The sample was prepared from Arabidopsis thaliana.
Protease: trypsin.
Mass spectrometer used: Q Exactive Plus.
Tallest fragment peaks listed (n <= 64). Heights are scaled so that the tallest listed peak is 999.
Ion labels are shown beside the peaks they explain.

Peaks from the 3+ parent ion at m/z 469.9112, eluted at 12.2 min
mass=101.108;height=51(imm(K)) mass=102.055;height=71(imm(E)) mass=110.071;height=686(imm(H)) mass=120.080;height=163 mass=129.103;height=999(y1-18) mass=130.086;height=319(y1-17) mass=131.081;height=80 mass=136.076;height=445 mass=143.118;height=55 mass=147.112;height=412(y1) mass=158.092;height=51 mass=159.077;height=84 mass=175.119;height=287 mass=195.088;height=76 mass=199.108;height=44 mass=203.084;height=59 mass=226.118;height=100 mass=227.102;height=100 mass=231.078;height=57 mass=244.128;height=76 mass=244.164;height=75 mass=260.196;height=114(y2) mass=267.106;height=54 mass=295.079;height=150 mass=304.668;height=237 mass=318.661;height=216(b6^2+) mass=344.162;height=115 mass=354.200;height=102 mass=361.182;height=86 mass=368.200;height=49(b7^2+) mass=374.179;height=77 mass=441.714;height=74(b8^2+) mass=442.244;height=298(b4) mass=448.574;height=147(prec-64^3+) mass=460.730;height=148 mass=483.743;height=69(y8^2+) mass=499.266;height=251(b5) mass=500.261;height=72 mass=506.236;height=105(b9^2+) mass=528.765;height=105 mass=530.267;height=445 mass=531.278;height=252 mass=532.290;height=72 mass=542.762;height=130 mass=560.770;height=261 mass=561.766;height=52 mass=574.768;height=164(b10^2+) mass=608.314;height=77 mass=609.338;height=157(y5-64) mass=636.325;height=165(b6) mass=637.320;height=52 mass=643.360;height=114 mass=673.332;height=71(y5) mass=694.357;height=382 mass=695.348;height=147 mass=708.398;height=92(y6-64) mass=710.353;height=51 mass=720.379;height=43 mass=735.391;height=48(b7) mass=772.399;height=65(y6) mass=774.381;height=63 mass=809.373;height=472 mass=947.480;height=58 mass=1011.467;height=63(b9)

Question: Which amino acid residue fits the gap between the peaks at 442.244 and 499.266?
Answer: A residue mass of 57.021, that of glycine (G), matches the observed gap of 57.022.

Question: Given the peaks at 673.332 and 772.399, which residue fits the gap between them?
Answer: The residue mass of valine (V) is 99.068, which matches the gap of 99.067.

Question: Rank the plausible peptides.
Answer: {"RGLDGHVM(ox)EHLK": "99%"}

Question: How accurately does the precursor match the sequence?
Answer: Expected m/z 469.9102; deviation +2.1 ppm.

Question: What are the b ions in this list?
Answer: b4, b5, b6, b7, b8, b9 and b10.

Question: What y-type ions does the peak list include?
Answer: y1, y2, y5, y6 and y8.

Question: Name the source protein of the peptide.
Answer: AT4G23670 protein (At4g23670, Q9SUR0), residues 85 to 96 (shared; other genes: 1).